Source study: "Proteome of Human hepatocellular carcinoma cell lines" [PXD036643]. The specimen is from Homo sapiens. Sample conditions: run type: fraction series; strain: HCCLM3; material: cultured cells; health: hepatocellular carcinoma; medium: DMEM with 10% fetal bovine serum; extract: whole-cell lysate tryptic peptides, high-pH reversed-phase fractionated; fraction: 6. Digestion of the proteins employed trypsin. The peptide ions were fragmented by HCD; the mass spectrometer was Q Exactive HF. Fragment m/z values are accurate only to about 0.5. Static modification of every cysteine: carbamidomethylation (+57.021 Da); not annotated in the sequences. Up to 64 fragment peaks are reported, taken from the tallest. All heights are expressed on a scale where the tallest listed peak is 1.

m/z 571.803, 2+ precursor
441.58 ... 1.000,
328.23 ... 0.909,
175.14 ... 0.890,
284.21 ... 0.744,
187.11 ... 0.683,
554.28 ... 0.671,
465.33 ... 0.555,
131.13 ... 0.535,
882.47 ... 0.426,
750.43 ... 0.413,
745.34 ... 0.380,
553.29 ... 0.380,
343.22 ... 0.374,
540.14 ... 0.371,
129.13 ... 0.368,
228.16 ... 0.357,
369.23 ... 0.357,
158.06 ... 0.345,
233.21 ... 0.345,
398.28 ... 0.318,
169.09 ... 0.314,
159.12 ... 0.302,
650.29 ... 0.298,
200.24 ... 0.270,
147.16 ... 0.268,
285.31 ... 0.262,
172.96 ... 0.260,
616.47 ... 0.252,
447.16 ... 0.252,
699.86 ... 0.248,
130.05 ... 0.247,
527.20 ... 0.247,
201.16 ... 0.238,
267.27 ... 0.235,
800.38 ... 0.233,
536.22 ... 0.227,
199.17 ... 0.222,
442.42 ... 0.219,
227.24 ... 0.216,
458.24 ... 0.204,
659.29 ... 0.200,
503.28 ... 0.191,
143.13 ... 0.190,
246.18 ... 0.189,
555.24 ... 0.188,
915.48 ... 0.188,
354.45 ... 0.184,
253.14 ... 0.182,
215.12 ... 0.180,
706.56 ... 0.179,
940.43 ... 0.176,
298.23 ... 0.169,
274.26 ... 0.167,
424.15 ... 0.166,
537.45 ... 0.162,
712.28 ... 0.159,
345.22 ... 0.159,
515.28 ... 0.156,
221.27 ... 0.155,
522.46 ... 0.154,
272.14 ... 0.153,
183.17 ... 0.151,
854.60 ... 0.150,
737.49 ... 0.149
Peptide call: LFHELCPVK
Chance of being right: 0.99
Matched intensity: 21%
Backbone bonds with an ion: 8 of 8
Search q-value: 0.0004
Protein: DnaJ homolog subfamily C member 16 (DNAJC16, Q9Y2G8)
Protein's organism: Homo sapiens
Precursor neutral mass: 1141.591 Da
Interpreted peaks: 882.47 [y(7)]; 745.34 [y(6)]; 343.22 [y(3)]; 129.13 [y(1)-H2O]; 228.16 [y(2)-H2O]; 233.21 [a(2)]; 398.28 [b(3)]; 147.16 [y(1)]; 616.47 [y(5)]; 527.20 [b(4)]; 800.38 [b(6)]; 503.28 [y(4)]; 246.18 [y(2)]; 515.28 [y(8) 2+]